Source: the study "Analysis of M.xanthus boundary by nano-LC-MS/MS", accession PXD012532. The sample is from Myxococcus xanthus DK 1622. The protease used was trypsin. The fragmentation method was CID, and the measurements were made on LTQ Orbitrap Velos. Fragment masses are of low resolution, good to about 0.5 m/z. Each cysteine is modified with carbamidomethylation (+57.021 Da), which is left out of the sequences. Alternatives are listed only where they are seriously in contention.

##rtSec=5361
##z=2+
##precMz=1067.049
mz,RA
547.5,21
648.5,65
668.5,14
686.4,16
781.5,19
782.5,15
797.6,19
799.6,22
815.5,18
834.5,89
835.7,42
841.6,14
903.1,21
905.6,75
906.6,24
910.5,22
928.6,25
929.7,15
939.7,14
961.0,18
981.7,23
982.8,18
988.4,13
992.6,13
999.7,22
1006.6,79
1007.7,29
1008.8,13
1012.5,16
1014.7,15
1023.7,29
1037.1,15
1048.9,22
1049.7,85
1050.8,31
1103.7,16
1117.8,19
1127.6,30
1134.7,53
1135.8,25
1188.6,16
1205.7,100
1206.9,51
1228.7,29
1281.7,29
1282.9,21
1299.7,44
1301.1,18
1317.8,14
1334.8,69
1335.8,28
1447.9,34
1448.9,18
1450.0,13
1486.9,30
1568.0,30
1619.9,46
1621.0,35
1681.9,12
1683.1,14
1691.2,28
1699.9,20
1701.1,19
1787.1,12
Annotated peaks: 547.5 (y5+), 648.5 (y6+), 834.5 (y8+), 905.6 (y9+), 1006.6 (y10+), 1134.7 (y11+), 1205.7 (y12+), 1334.8 (y13+), 1447.9 (y14+), 1619.9 (y16+), 686.4 (b7+), 799.6 (b8+), 928.6 (b9+), 1127.6 (b11+), 1228.7 (b12+), 1299.7 (b13+), 1699.9 (b17+), 668.5 (b7-H2O+), 781.5 (b8-H2O+), 910.5 (b9-H2O+), 1281.7 (b13-H2O+), 1681.9 (b17-H2O+), 835.7 (y8+ 13C), 906.6 (y9+ 13C), 929.7 (b9+ 13C), 1007.7 (y10+ 13C), 1135.8 (y11+ 13C), 1206.9 (y12+ 13C), 1282.9 (b13-H2O+ 13C), 1335.8 (y13+ 13C), 1448.9 (y14+ 13C), 1621.0 (y16+ 13C), 1701.1 (b17+ 13C)
Top candidate: TIDLAGDLEAQTAGETLSSLK
Assignment confidence: 0.99
Close rivals: -
Theoretical neutral mass: 2132.0849 Da; Cleavages seen: 11 of 20; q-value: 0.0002; Taxon: Myxococcus xanthus; Precursor neutral mass: 2132.083 Da